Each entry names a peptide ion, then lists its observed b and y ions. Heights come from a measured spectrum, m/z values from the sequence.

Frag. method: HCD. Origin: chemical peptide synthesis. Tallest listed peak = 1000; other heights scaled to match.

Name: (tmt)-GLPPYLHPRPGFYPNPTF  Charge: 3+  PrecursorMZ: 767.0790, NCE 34
166.09 30 y1+
267.13 170 y2+
287.19 130 b1+
364.19 370 y3+
400.28 620 b2+
478.23 10 y4+
497.33 50 b3+
504.30 80 b7++
575.28 40 y5+
630.87 80 b9++
707.91 30 b11++
738.35 10 y6+
757.44 280 b5+
781.45 260 b12++
862.98 670 b13++
870.53 340 b6+
911.50 40 b14++
968.53 1000 b15++
1007.59 90 b7+
1039.49 20 y9+
1292.64 210 y11+
1429.70 30 y12+

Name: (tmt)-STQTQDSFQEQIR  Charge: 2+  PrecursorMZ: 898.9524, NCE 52
175.12 1000 y1+
288.20 150 y2+
317.20 880 b1+
416.26 130 y3+
418.25 520 b2+
545.30 50 y4+
546.31 490 b3+
647.36 130 b4+
775.41 50 b5+
907.46 60 y7+
977.47 20 b7+

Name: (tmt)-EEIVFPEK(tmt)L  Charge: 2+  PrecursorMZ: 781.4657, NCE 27
358.23 10 y4++
359.21 350 b1+
488.26 540 b2+
489.36 340 y2+
601.34 490 b3+
618.40 40 y3+
700.41 760 b4+
715.46 1000 y4+
715.92 490 b8++
847.48 650 b5+
862.52 550 y5+
961.59 280 y6+
1073.57 110 b7+
1074.68 120 y7+
1203.72 90 y8+

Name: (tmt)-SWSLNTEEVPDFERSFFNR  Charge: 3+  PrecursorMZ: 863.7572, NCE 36
175.12 579 y1+
289.16 53 y2+
317.20 421 b1+
413.72 211 y6++
436.23 53 y3+
503.28 211 b2+
551.78 1000 y8++
583.30 53 y4+
590.31 421 b3+
657.81 158 y10++
670.33 211 y5+
703.40 421 b4+
707.35 316 y11++
771.87 105 y12++
817.44 368 b5+
886.92 53 y14++
918.49 211 b6+
1047.53 263 b7+
1102.54 105 y8+
1176.57 474 b8+
1208.08 158 b18++
1217.57 842 y9+
1275.64 211 b9+
1314.62 53 y10+
1487.72 53 b11+

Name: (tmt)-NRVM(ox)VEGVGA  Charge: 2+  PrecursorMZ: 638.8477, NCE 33
147.08 240 y2+
246.14 50 y3+
303.17 40 y4+
344.21 30 b1+
423.25 40 b5++
432.21 40 y5+
487.77 460 b6++
500.31 50 b2+
516.28 380 b7++
565.81 1000 b8++
594.32 440 b9++
746.42 20 b4+
845.49 20 b5+
933.48 20 y9+
974.53 40 b6+
1031.55 50 b7+
1130.62 40 b8+

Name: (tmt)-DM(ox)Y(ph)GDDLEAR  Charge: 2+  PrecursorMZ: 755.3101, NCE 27
175.12 420 y1+
246.16 890 y2+
345.20 370 b1+
375.20 110 y3+
488.28 1000 y4+
492.23 40 b2+
603.31 630 y5+
735.26 30 b3+
907.31 430 b5+
1018.39 40 y8+
1022.34 690 b6+
1135.42 90 b7+
1165.42 120 y9+
1264.46 400 b8+
1335.50 170 b9+

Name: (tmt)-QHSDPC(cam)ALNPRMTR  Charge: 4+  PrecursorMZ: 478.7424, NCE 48
175.12 420 y1+
248.15 260 b2++
276.17 50 y2+
291.66 70 b3++
330.68 80 y5++
349.18 210 b4++
358.23 1000 b1+
387.71 30 y6++
407.21 80 y3+
444.25 30 y7++
479.77 80 y8++
495.29 150 b2+
559.78 110 y9++
582.32 40 b3+
608.31 80 y10++
660.36 20 y5+
697.35 120 b4+

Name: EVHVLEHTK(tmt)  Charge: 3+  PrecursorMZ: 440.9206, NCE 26
229.12 74 b2+
307.69 471 y3++
366.18 265 b3+
372.22 177 y4++
376.28 485 y1+
422.72 132 b7++
428.76 589 y5++
473.24 103 b8++
477.32 1000 y2+
478.29 897 y6++
546.82 927 y7++
614.38 118 y3+
707.37 88 b6+
856.51 162 y5+